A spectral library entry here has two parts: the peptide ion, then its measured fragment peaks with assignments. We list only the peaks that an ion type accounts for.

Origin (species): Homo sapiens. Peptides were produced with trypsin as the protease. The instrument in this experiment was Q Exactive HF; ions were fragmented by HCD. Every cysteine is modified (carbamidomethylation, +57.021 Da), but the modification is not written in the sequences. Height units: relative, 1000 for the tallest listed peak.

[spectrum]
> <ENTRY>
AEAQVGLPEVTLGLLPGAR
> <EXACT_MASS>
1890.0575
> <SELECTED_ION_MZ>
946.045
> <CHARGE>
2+
175.120 : 77 [y1]
201.087 : 134 [b2]
272.128 : 71 [b3]
400.237 : 178 [y4]
513.317 : 89 [y5]
556.270 : 68 [b6]
669.364 : 88 [b7]
683.426 : 81 [y7]
1222.727 : 1000 [y12]
1392.846 : 341 [y14]
1491.864 : 79 [b15]
Match confidence: 99%